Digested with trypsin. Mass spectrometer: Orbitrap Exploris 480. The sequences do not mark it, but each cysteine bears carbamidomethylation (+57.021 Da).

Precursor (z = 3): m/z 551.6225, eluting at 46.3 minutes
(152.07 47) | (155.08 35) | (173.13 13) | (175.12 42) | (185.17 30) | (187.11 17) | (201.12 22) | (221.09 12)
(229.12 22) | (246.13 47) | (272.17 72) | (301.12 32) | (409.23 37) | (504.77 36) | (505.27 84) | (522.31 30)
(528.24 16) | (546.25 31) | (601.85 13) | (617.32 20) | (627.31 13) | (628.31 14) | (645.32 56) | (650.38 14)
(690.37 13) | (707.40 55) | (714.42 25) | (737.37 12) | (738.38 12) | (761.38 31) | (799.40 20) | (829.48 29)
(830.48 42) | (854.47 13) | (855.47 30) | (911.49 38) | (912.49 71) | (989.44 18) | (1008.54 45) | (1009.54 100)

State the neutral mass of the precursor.
(m/z − 1.00728) × 3 = 1651.846 Da.

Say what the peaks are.
175.12 = y1 +R; 272.17 = y2 +P; 409.23 = y3 +H; 522.31 = y4 +L; 650.38 = y5 +Q; 707.40 = y6 +G; 854.47 = y7 +F; 911.49 = y8 +G; 1008.54 = y9 +P; 504.77 = y9 2+; 546.25 = b6; 645.32 = b7 +V; 799.40 = b9 +PG; 690.37 = y6-NH3; 528.24 = b6-H2O; 627.31 = b7-H2O; 155.08 = PG internal; 187.11 = SV internal

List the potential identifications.
KASDGSVPGFGQLHPR
ID confidence: 0.99

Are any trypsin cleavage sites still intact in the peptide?
1 skipped, after K1.

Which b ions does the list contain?
b6, b7 and b9.

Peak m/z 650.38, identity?
At m/z 650.38: y5, corresponding to the last 5 residues (QLHPR), charge 1+.

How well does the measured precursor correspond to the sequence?
From the calculated m/z, 551.6216, an error of +1.6 ppm follows.